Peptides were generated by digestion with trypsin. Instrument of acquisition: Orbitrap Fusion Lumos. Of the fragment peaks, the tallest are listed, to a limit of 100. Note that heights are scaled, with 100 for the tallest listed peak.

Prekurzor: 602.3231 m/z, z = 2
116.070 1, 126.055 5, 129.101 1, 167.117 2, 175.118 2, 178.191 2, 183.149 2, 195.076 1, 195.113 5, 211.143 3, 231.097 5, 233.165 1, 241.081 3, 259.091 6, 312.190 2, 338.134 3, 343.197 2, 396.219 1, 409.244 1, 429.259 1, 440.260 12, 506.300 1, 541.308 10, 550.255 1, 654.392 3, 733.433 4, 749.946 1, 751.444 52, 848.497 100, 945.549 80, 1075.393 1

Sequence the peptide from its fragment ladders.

Neutral mass 1202.632 Da (precursor m/z 602.3231, 2+).

y series read C-terminus first; origin at water plus a proton (19.018):
y1 175.118: +156.100 = R
y(n) 440.260: +265.142 = a gap consistent with H + K
y(n) 541.308: +101.048 = T
y(n) 654.392: +113.084 = L/I
y(n) 751.444: +97.052 = P
y(n) 848.497: +97.053 = P
y(n) 945.549: +97.052 = P
Remaining mass between the last y ion and MH+: 258.09 = a gap consistent with E + E

Together the steps give {258.09}PPPLT{265.142}R, with each open stretch written as its mass. L is written for L/I.

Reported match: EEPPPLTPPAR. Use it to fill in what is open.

258.09 = EE (calculated 258.085)
265.142 = PPA (calculated 265.143)
Total: 1202.630 Da calculated, 1202.632 Da from the precursor.

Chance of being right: 0.99
Annotated peaks: y1 175.118 | y4 440.260 | y5 541.308 | y6 654.392 | y7 751.444 | y8 848.497 | y9 945.549 | b2 259.091 | y7-H2O 733.433 | b2-H2O 241.081 | b3-H2O 338.134 | a2 231.097 | internal PP-CO 167.117 | internal PL-CO 183.149 | internal PP 195.113 | internal PL 211.143 | internal PLT 312.190 | internal PPLT 409.244 | internal PPPLT 506.300